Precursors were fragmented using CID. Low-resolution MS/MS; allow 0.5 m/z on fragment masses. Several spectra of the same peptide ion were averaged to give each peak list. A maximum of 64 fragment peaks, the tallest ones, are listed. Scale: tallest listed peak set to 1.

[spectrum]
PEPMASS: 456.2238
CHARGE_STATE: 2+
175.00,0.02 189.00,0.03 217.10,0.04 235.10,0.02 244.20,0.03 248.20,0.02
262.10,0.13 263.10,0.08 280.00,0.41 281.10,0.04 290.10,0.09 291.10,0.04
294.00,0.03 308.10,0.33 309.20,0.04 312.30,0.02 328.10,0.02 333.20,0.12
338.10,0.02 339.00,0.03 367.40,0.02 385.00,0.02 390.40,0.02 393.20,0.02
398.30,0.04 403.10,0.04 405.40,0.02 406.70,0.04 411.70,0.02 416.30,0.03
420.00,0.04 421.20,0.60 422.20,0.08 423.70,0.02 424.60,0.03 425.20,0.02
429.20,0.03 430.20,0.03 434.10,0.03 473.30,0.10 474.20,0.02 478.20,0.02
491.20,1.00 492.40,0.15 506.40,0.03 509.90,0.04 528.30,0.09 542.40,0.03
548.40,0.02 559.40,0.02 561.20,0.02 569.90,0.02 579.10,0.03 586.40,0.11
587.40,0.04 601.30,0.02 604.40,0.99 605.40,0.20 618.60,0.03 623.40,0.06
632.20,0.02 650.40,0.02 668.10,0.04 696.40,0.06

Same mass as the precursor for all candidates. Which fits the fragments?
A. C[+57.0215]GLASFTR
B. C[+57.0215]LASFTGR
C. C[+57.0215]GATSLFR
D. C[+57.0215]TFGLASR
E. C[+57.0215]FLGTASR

E, peptide C[+57.0215]FLGTASR. Matches among the b and y ions: 4 for A, 3 for B, 5 for C, 5 for D and 11 for E.

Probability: 0.99
Fragment matches: 262.10 [y2], 333.20 [y3], 491.20 [y5], 604.40 [y6], 308.10 [b2], 421.20 [b3], 478.20 [b4], 416.30 [y4-H2O], 473.30 [y5-H2O], 586.40 [y6-H2O], 290.10 [b2-H2O], 403.10 [b3-H2O], 632.20 [b6-H2O], 280.00 [a2], 393.20 [a3], 422.20 [b3 iso1], 492.40 [y5 iso1], 605.40 [y6 iso1]